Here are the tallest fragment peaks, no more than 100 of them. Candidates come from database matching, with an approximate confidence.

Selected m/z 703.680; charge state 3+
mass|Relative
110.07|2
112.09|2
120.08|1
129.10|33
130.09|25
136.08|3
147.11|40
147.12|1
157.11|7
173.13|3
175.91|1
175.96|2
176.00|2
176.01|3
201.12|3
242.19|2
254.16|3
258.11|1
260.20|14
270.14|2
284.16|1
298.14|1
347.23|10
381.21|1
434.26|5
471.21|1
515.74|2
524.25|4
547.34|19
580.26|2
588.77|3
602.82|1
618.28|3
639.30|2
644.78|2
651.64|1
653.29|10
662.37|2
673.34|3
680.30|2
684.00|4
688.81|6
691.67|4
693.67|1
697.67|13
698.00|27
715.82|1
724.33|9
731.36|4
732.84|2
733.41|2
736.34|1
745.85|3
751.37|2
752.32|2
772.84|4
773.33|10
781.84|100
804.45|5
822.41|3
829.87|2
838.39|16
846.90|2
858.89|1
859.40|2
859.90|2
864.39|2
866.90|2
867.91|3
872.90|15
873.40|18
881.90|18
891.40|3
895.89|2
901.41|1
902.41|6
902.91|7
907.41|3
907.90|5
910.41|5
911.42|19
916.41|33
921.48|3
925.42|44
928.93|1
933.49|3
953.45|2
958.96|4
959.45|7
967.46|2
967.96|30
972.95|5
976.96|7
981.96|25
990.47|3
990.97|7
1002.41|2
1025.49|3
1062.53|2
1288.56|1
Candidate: RPGC[Carbamidomethyl]FLC[Carbamidomethyl]REEAADLSSLK
Confidence: high, 99%
Other possibilities: none in contention
Calculated monoisotopic mass: 2108.0143 Da
Bonds covered: 15 of 17
From protein: Peroxiredoxin-like 2A (PRXL2A, Q9BRX8)
Protein positions: 82-99
Taxon: Homo sapiens
Observed mass: 2108.018 Da
Annotation: 147.11 -> y1+, 260.20 -> y2+, 347.23 -> y3+, 434.26 -> y4+, 547.34 -> y5+, 662.37 -> y6+, 733.41 -> y7+, 804.45 -> y8+, 933.49 -> y9+, 1062.53 -> y10+, 976.96 -> y17++, 651.64 -> y17+++, 254.16 -> b2+, 471.21 -> b4+, 618.28 -> b5+, 731.36 -> b6+, 524.25 -> b8++, 588.77 -> b9++, 653.29 -> b10++, 688.81 -> b11++, 724.33 -> b12++, 781.84 -> b13++, 838.39 -> b14++, 881.90 -> b15++, 925.42 -> b16++, 981.96 -> b17++, 129.10 -> y1-H2O+, 130.09 -> y1-NH3+, 242.19 -> y2-H2O+, 967.96 -> y17-H2O++, 515.74 -> b8-NH3++, 580.26 -> b9-NH3++, 1288.56 -> b10-NH3+, 644.78 -> b10-NH3++, 680.30 -> b11-NH3++, 715.82 -> b12-NH3++, 772.84 -> b13-H2O++, 773.33 -> b13-NH3++, 829.87 -> b14-NH3++, 872.90 -> b15-H2O++, 916.41 -> b16-H2O++, 972.95 -> b17-H2O++, 697.67 -> p-H2O+++, 698.00 -> p-NH3+++, 173.13 -> LS-CO internal, 201.12 -> LS internal, 258.11 -> AAD internal, 112.09 -> Imm-R-NH3, 120.08 -> Imm-F, 873.40 -> b15-H2O++ M+1

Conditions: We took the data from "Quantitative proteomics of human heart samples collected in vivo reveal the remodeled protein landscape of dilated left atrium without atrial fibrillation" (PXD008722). This sample is of Homo sapiens origin. Digestion protease: trypsin. Instrument and fragmentation method: Q Exactive, HCD.